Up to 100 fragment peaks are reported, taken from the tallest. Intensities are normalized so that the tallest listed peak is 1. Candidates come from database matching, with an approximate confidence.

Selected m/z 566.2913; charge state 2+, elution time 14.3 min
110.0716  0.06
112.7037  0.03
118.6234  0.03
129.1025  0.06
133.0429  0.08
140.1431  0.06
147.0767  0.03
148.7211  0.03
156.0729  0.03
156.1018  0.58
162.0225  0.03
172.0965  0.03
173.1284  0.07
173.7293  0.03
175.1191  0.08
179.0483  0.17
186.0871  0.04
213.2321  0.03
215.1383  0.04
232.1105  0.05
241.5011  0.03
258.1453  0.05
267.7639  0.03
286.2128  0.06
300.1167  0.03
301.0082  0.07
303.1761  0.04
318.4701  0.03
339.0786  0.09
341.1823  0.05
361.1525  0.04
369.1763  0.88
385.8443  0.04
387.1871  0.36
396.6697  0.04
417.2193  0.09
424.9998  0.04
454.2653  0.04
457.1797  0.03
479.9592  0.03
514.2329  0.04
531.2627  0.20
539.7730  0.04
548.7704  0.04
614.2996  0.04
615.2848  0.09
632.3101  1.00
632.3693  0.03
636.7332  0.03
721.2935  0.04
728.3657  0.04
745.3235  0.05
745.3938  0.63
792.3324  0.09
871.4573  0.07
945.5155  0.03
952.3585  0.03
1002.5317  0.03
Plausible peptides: {"EGK[+72.0211]ITNNQR": 0.90}
PTMs: lactylation on K3; Chemical formula: C45H78N16O18; Calculated monoisotopic mass: 1130.5680 Da; Precursor error: +0.0 ppm; Matched intensity: 59%; Protein match: Phosphoglycerate kinase (LOC113211422, A0A6J1T4L8); Residues: 30-38
Marked peaks:
mz,ion
175.1191,y1
215.1383,int. IT
258.1453,int. GK[+72.0211]
303.1761,y2
369.1763,b3-H2O
387.1871,b3
417.2193,y3
514.2329,y4-NH3
531.2627,y4
614.2996,y5-H2O
615.2848,y5-NH3
632.3101,y5
728.3657,y6-NH3
745.3938,y6
945.5155,y7
1002.5317,y8

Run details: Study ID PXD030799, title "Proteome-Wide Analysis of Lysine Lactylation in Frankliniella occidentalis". The sample is from Frankliniella sp. BIOUG14947-G11. Conditions of this sample: material: whole insect; extract: anti-lactyllysine immunoaffinity enrichment. Digestion of the proteins employed trypsin. Data were collected with HCD fragmentation on Q Exactive HF.